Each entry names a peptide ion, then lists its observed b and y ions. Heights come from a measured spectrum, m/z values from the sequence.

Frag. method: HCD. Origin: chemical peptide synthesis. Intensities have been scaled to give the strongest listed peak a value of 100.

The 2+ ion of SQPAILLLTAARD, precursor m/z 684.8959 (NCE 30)
134.045	2	y1
216.098	74	b2
290.146	4	y2
313.151	3	b3
361.183	7	y3
384.188	14	b4
432.220	19	y4
497.272	8	b5
533.268	43	y5
577.351	43	y11++
610.356	4	b6
646.352	51	y6
723.440	2	b7
759.436	54	y7
872.520	63	y8
985.604	27	y9
1056.641	11	y10
1153.694	100	y11

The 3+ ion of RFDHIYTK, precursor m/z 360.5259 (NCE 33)
147.113	23	y1
248.160	24	y2
278.635	21	b4++
304.177	6	b2
331.187	1	y5++
335.177	3	b5++
411.224	14	y3
419.204	100	b3
524.308	3	y4
556.263	83	b4
669.347	8	b5

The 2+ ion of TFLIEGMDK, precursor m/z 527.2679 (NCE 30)
147.113	11	y1
249.123	59	b2
262.140	7	y2
362.207	13	b3
393.180	4	y3
403.210	2	y7++
450.202	20	y4
579.244	36	y5
692.328	53	y6
805.412	100	y7
952.481	7	y8

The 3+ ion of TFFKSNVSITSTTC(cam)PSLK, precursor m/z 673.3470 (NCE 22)
249.123	33	b2
444.282	17	y4
447.223	33	y8++
456.235	33	b8++
554.289	33	y10++
563.301	50	b10++
597.805	17	y11++
604.312	17	y5
705.360	50	y6
806.408	67	y7
824.430	33	b7
885.459	33	y16++
893.440	100	y8
911.462	50	b8
994.487	83	y9
1024.546	33	b9

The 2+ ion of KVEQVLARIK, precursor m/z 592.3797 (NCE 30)
147.113	22	y1
228.171	22	b2
357.213	11	b3
462.785	22	b8++
478.798	22	y8++
487.335	22	y4
519.327	22	b9++
528.332	89	y9++
600.419	44	y5
699.488	33	y6
827.546	44	y7
956.589	100	y8
1055.657	44	y9

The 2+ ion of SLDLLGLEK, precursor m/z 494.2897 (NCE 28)
147.113	2	y1
201.123	28	b2
276.155	4	y2
316.150	18	b3
389.239	2	y3
429.234	4	b4
446.261	18	y4
450.774	2	y8++
559.345	19	y5
672.429	16	y6
787.456	100	y7
900.540	2	y8

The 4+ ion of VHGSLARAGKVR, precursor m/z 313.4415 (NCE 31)
137.597	1	y2++
175.119	38	y1
237.135	20	b2
265.674	2	y5++
274.187	35	y2
290.859	4	y8+++
294.156	5	b3
319.870	4	y9+++
326.526	2	b10+++
338.877	2	y10+++
343.725	8	y6++
379.243	100	y7++
381.188	6	b4
384.563	31	y11+++
402.282	2	y3
435.785	44	y8++
459.304	6	y4
479.301	12	y9++
507.812	51	y10++
530.341	12	y5

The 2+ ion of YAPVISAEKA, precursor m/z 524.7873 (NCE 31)
218.150	5	y2
235.108	16	b2
332.160	1	b3
347.193	2	y3
407.737	100	y8++
418.230	3	y4
431.229	2	b4
443.256	4	y9++
505.262	16	y5
618.346	34	y6
717.414	8	y7
814.467	36	y8
885.504	2	y9

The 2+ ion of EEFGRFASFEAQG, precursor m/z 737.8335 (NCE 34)
204.098	54	y2
259.092	28	b2
275.135	18	y3
404.178	1	y4
406.161	2	b3
462.714	5	b8++
536.248	2	b9++
600.770	4	b10++
619.283	18	b5
766.352	8	b6
837.389	21	b7
924.421	35	b8
1012.485	2	y9
1069.506	6	y10
1071.489	39	b9
1200.532	100	b10
1216.575	8	y11
1271.569	34	b11

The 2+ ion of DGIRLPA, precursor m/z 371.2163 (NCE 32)
173.056	9	b2
187.108	100	y2
221.624	6	b4++
278.166	3	b5++
285.192	2	y5++
286.140	2	b3
300.192	7	y3
313.703	2	y6++
326.692	3	b6++
442.241	83	b4
456.293	95	y4
555.325	66	b5
569.377	46	y5
626.398	23	y6

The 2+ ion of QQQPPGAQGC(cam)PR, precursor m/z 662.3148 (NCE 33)
257.124	21	b2
272.172	5	y2
385.183	13	b3
421.701	15	y8++
432.202	2	y3
470.227	74	y9++
489.224	7	y4
617.282	8	y5
688.320	3	y6
745.341	7	y7
842.394	30	y8
939.447	100	y9
1067.505	17	y10

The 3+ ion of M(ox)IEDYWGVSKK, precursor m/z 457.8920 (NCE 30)
147.113	27	y1
231.158	2	y4++
259.668	10	y5++
261.127	7	b2
275.208	10	y2
352.708	2	y6++
362.240	36	y3
390.169	2	b3
434.240	5	y7++
461.308	15	y4
491.753	2	y8++
505.196	13	b4
518.330	100	y5
556.275	8	y9++
612.817	2	y10++
668.260	3	b5
704.409	19	y6
867.472	2	y7
982.499	2	y8

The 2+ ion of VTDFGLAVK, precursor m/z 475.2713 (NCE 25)
147.113	7	y1
201.123	66	b2
246.181	5	y2
316.150	9	b3
317.218	8	y3
425.737	9	y8++
430.302	2	y4
487.324	19	y5
634.392	26	y6
704.361	2	b7
749.419	100	y7
850.467	57	y8

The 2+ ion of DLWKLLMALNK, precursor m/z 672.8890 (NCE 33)
147.113	38	y1
229.118	24	b2
261.156	100	y2
374.240	24	y3
415.198	21	b3
445.277	27	y4
465.794	12	y8++
543.293	6	b4
558.834	21	y9++
576.317	22	y5
615.376	5	y10++
656.377	18	b5
689.401	27	y6
769.461	9	b6
802.486	39	y7
900.501	4	b7
930.581	25	y8
971.538	8	b8
1084.622	2	b9
1116.660	2	y9